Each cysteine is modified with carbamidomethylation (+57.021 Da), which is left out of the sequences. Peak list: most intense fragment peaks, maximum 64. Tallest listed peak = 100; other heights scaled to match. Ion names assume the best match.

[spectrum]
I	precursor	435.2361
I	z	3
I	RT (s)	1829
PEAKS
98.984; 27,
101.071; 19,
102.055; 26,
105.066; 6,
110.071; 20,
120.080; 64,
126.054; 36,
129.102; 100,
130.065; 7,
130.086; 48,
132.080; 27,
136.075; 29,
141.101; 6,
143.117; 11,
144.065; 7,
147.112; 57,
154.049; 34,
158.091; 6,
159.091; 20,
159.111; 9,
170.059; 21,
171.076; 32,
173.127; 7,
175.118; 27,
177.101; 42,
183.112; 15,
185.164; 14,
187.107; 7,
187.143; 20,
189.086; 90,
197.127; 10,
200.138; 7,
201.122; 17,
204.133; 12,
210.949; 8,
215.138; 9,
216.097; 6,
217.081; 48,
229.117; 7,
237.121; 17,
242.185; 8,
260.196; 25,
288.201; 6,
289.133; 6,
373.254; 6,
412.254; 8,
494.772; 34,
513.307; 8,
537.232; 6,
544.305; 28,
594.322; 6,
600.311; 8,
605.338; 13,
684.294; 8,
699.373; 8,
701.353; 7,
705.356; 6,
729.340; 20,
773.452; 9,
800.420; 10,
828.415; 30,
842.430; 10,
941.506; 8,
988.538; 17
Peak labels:
  147.112 y1 +K
  260.196 y2 +L
  773.452 y6
  988.538 y8 +SQ
  494.772 y8 2+
  544.305 y9 2+ +V
  217.081 b2 +SE
  800.420 b7
  129.102 y1-H2O
  130.086 y1-NH3
  242.185 y2-H2O
  600.311 y10-NH3 2+
  189.086 a2
  101.071 Imm-Q
  102.055 Imm-E
Likeliest peptide: SEVSQLRDELK (confidence 0.90)
Mods: none | Chemical formula: C54H94N16O21 | Calculated monoisotopic mass: 1302.6779 Da | Precursor mass error: +6.5 ppm | From protein: Uncharacterized protein (PTTT1_LOCUS260, A0A8J9WZ15) | Location: 325-335 | Species: Phaeodactylum tricornutum | Observed mass: 1302.686 Da | Order not fixed by the main ion series: S1-E2, S4-Q5, L6-R7, D8-E9

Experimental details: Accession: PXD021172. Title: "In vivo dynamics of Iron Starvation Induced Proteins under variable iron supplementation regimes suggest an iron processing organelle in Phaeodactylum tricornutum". Sample origin: Phaeodactylum tricornutum. Conditions of this sample: material: cells. The proteins were cleaved with trypsin. Measurements were performed with Q Exactive Plus as the instrument.